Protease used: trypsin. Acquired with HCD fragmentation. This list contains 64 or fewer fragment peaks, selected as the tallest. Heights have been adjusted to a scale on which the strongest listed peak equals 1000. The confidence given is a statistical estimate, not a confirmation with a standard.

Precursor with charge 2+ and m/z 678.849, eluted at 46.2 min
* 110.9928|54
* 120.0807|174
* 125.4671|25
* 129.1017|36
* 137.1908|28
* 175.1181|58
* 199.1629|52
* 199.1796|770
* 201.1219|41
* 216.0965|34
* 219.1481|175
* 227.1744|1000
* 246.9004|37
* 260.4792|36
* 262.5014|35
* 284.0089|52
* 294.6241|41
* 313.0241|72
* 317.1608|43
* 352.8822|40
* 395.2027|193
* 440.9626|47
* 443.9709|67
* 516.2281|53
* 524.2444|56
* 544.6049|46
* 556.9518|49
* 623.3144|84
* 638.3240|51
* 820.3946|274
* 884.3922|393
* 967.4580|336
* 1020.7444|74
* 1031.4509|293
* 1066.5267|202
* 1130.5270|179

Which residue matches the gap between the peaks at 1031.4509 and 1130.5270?
Measured gap 99.0761 versus residue mass 99.0684: a match to valine (V).

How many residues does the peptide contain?
Residue count: 12.

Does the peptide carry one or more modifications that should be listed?
Yep: oxidation on M7.

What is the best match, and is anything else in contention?
ILVFGGM[Oxidation]VEYGR, probability 99%

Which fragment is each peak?
120.0807 is imm F; 175.1181 is y1; 199.1796 is a2; 227.1744 is b2; 395.2027 is y3; 516.2281 is y9^2; 524.2444 is y4; 623.3144 is y5; 820.3946 is y8-64; 884.3922 is y8; 967.4580 is y9-64; 1031.4509 is y9; 1066.5267 is y10-64; 1130.5270 is y10

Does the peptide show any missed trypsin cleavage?
The peptide contains none.

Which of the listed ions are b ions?
b2.